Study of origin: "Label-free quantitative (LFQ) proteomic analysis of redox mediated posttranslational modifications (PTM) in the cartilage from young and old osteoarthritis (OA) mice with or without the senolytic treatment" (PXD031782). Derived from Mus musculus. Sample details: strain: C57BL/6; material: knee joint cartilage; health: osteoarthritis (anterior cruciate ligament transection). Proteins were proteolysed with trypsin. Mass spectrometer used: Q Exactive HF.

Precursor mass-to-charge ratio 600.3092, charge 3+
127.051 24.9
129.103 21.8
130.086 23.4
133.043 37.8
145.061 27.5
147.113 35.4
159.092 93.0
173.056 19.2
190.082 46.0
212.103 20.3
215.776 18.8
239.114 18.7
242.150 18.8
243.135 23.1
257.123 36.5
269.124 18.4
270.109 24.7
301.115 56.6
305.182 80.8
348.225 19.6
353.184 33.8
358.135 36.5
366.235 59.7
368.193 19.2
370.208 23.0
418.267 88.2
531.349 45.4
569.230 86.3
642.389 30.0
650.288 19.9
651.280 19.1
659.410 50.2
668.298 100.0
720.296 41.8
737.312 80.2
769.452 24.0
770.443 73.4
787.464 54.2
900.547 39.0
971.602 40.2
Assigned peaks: b6 668.30 | y4 418.27 | b5 569.23 | y3 305.18 | y7-NH3 770.44 | b2 301.12 | y7 787.46 | y6 659.41 | y5 531.35 | y9 971.60 | y8 900.55 | C(cam) immonium 133.04 | internal-QQ 257.12 | b3 358.14 | y1 147.11 | y6-NH3 642.39 | a1 145.06 | y7-H2O 769.45 | y1-NH3 130.09 | internal-LQQ 370.21 | y1-H2O 129.10 | internal-PN 212.10 | b6-H2O 650.29 | b1 173.06 | internal-GPNV 368.19 | b6-NH3 651.28 | internal-LQ 242.15 | internal-GPN 269.12
Ranked matches: {"[Carbamidomethyl]-DQGPNVC[Carbamidomethyl]ALQQILGTK": "90%"}
Elemental formula: C75H127N23O26S
Calculated monoisotopic mass: 1797.9043 Da
Error: +0.8 ppm
Intensity explained: 70%
Bonds covered: 13 of 15
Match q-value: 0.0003
Source protein: Periostin (Postn, Q62009)
Residues: 40-55
Order not fixed by the main ion series: P4-N5, G14-T15